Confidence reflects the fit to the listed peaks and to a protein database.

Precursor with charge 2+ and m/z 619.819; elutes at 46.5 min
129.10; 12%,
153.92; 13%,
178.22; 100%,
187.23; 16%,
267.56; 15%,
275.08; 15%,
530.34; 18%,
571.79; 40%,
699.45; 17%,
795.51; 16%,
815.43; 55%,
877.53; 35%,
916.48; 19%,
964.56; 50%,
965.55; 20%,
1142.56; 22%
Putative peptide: NC[Carbamidomethyl]SSFLIK[GG]R - highly likely
Chemical formula: C52H87N17O16S
Theoretical neutral mass: 1237.6237 Da
Backbone bonds with an ion: 3 of 8
Identified fragments:
129.10; 12% = ?,
153.92; 13% = ?,
178.22; 100% = ?,
187.23; 16% = ?,
267.56; 15% = ?,
275.08; 15% = b2,
530.34; 18% = y3,
571.79; 40% = ?,
699.45; 17% = ?,
795.51; 16% = ?,
815.43; 55% = ?,
877.53; 35% = y6,
916.48; 19% = ?,
964.56; 50% = y7,
965.55; 20% = ?,
1142.56; 22% = ?

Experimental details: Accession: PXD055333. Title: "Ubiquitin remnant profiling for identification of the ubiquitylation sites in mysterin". The sample was obtained from Homo sapiens. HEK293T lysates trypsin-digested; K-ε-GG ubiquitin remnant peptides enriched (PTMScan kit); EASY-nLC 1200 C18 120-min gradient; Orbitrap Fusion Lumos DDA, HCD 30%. Recorded for this sample: strain: HEK293T; material: cells; extract: K-ε-GG ubiquitin remnant peptide enrichment. The enzyme used for digestion was trypsin. Acquisition: HCD on Orbitrap Fusion Lumos.